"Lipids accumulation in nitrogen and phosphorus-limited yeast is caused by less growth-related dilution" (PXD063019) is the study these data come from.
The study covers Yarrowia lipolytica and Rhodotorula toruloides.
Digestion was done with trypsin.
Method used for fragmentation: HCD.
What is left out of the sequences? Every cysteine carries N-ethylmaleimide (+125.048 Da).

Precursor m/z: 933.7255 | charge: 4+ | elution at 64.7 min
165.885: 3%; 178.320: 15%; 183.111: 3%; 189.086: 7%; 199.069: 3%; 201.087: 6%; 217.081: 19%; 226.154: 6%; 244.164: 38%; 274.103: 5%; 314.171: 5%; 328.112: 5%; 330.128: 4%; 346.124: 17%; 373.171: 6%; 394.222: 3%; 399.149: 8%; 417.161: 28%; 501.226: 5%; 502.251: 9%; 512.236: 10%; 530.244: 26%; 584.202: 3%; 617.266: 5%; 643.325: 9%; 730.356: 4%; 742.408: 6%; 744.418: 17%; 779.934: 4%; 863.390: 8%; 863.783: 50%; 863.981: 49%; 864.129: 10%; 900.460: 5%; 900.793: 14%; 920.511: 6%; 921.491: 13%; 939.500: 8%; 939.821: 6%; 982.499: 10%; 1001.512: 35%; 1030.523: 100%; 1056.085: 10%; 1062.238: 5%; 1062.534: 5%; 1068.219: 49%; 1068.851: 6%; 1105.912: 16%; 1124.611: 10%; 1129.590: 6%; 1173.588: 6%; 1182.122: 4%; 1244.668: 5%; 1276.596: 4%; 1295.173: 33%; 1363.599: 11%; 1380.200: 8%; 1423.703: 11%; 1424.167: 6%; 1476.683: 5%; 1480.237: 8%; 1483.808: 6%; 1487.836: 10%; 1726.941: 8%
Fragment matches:
244.164 → y2
920.511 → y10
1487.836 → y15
744.418 → y15 2+
779.934 → y16 2+
1726.941 → y18
863.981 → y18 2+
921.491 → y19 2+
1056.085 → y22 2+
1124.611 → y23 2+
1182.122 → y24 2+
1295.173 → y26 2+
863.783 → y26 3+
939.500 → y28 3+
982.499 → y29 3+
1001.512 → y30 3+
1030.523 → y31 3+
1068.219 → y32 3+
1105.912 → y33 3+
1129.590 → y34 3+
217.081 → b2
346.124 → b3
417.161 → b4
530.244 → b5
643.325 → b6
730.356 → b7
226.154 → y2-H2O
199.069 → b2-H2O
328.112 → b3-H2O
399.149 → b4-H2O
512.236 → b5-H2O
189.086 → a2
502.251 → a5
201.087 → internal EA
274.103 → internal SGE
314.171 → internal EAL
330.128 → internal EEA
373.171 → internal SGEV
Interpretation: SEEALISGEVQPEDHGLVDPAAPQSVRPPTGPGGIPK
Reliability: 99%
Molecular formula: C162H259N45O56 | Calculated mass: 3730.8802 Da | Mass error: -2.0 ppm | Intensity explained: 79% | Backbone bonds with an ion: 18 of 36 | Protein's organism: Rhodotorula toruloides | Neutral mass: 3730.873 Da | Stretches of unproven order: S1-E2, V10-Q11, P12-E13, G16-V18, P20-A21, P23-R27, P28-I35, P36-K37